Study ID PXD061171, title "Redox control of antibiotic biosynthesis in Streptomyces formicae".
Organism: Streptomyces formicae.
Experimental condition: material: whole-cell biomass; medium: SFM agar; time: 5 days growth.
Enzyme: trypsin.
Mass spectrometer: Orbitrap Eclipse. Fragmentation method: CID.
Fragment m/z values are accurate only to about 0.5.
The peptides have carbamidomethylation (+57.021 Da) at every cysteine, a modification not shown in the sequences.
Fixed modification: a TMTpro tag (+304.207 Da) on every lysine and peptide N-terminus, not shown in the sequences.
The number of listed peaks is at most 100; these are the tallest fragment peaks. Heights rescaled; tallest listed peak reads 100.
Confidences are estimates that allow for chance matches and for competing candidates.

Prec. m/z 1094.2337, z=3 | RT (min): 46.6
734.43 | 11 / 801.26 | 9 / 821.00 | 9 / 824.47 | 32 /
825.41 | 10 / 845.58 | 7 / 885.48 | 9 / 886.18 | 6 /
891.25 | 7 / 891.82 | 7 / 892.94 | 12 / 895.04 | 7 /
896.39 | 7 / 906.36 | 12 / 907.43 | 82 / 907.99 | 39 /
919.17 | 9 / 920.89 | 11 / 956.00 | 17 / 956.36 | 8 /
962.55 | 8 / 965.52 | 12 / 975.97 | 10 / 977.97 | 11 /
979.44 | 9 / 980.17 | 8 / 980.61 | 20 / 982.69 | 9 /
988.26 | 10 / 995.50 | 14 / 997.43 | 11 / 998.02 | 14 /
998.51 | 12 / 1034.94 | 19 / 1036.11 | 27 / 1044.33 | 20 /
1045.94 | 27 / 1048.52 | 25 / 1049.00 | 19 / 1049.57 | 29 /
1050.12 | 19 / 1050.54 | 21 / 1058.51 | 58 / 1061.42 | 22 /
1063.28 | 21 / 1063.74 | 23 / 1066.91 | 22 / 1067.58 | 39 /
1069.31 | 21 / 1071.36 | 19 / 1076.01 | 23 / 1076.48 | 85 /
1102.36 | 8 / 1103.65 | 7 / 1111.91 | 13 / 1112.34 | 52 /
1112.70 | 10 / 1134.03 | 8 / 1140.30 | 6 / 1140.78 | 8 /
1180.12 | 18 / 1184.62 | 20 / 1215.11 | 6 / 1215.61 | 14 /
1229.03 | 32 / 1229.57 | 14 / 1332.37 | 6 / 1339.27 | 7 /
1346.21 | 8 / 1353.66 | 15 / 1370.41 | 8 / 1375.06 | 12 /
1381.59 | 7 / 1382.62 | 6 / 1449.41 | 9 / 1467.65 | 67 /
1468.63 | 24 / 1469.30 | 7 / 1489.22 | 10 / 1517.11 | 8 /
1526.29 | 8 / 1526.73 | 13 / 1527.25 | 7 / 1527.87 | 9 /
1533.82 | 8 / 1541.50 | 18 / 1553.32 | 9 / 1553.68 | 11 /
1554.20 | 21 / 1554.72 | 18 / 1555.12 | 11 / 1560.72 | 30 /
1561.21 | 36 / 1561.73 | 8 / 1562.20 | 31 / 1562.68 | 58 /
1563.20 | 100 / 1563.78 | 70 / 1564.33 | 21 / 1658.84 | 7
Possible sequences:
1) NRPEYTGCVKPGETCVPHGSTAVR (90%)
Formula: C127[13C]14H228N38[15N]4O43S2
Theoretical neutral mass: 3279.6738 Da
Precursor error: +1.7 ppm
Intensity explained: 18%
Bonds covered: 6 of 23
From protein: N-acetylmuramoyl-L-alanine amidase (KY5_7686c, A0A291QMJ0)
Protein positions: 463-486
Taxon: Streptomyces formicae
Precursor neutral mass: 3279.679 Da
Order not shown by the fragments: N1-V9, G12-E13, T14-V16, P17-H18, G19-R24
Peak identities: 734.43 = y14(2+), 824.47 = y8, 825.41 = y8 M+1, 907.43 = b10(2+), 956.00 = b11(2+), 1049.00 = b13(2+), 1184.62 = y11, 1229.03 = b16(2+), 1346.21 = b18(2+), 1381.59 = b9, 1382.62 = b9 M+1, 1467.65 = y14, 1468.63 = y14 M+1